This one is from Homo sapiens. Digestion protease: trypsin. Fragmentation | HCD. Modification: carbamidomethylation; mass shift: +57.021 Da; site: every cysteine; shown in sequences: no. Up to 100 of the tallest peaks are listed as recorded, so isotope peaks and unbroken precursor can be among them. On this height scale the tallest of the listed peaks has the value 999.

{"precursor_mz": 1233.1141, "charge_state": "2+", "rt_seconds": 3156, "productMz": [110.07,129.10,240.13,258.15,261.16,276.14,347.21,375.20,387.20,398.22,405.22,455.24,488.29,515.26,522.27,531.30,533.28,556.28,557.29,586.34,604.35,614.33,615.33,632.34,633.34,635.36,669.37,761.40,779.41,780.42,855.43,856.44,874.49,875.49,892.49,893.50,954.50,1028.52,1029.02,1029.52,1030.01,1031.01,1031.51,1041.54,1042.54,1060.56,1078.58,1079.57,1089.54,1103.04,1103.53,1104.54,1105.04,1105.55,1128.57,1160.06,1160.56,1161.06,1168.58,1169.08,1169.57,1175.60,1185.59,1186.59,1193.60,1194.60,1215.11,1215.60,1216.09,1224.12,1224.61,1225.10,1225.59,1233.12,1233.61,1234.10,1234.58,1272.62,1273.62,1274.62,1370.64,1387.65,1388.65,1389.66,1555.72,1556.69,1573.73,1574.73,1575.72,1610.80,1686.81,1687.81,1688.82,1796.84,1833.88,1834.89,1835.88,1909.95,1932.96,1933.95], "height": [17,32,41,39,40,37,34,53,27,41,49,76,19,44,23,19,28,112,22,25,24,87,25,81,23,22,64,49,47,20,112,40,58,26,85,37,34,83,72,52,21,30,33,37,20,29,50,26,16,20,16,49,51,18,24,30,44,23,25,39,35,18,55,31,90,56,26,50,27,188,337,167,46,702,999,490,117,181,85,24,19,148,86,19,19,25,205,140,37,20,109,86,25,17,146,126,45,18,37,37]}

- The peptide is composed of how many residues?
  23 residues.

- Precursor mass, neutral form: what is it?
  First m/z − 1.00728, then × 2: 2464.214 Da.

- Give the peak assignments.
  y(2) 261.16; y(3) 398.22; y(4) 455.24; y(5) 556.28; y(6) 669.37; y(8) 855.43; y(9) 954.50; y(10) 1041.54; y(11) 1128.57; y(12) 1185.59; y(13) 1272.62; y(14) 1387.65; y(15) 1573.73; y(16) 1686.81; y(17) 1833.88; y(18) 1932.96; y(20)++ 1031.01; y(21)++ 1104.54; y(22)++ 1168.58; b(2) 258.15; b(3) 405.22; b(5) 533.28; b(6) 632.34; b(7) 779.41; b(8) 892.49; b(9) 1078.58; b(10) 1193.60; b(15) 1610.80; b(17) 1796.84; b(18) 1909.95; b(21)++ 1103.04; b(22)++ 1160.06; y(1)-H2O 129.10; y(15)-H2O 1555.72; y(15)-NH3 1556.69; b(2)-H2O 240.13; b(3)-H2O 387.20; b(5)-H2O 515.26; b(6)-H2O 614.33; b(7)-H2O 761.40; b(8)-H2O 874.49; b(9)-H2O 1060.56; b(10)-H2O 1175.60; a(6) 604.35; precursor-H2O++ 1224.12; precursor-NH3++ 1224.61; precursor++ 1233.12; internal-FGA 276.14; internal-FGAV 375.20; Imm-H 110.07; y(5) 13C 557.29; b(6)-H2O 13C 615.33; b(6) 13C 633.34; b(7) 13C 780.42; y(8) 13C 856.44; b(8)-H2O 13C 875.49; b(8) 13C 893.50; y(20)++ 13C 1031.51; y(10) 13C 1042.54; b(9) 13C 1079.57; y(21)++ 13C 1105.04; y(21)++ 13C2 1105.55; b(22)++ 13C 1160.56; b(22)++ 13C2 1161.06; y(22)++ 13C 1169.08; y(12) 13C 1186.59; b(10) 13C 1194.60; precursor++ 13C 1233.61; precursor++ 13C2 1234.10; y(13) 13C 1273.62; y(13) 13C2 1274.62; y(14) 13C 1388.65; y(14) 13C2 1389.66; y(15) 13C 1574.73; y(15) 13C2 1575.72; y(16) 13C 1687.81; y(16) 13C2 1688.82; y(17) 13C 1834.89; y(17) 13C2 1835.88; y(18) 13C 1933.95

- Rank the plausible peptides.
  EKFGAVFLWDSGSSVGEITGHNK (confidence 0.99)

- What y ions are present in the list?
  y2, y3, y4, y5, y6, y8, y9, y10, y11, y12, y13, y14, y15, y16, y17, y18, y20, y21 and y22.

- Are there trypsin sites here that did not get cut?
  Yes; the enzyme missed 1, after K2.

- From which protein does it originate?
  WD repeat-containing protein 1 (WDR1, O75083), residues 125 to 147.

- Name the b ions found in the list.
  b2, b3, b5, b6, b7, b8, b9, b10, b15, b17, b18, b21 and b22.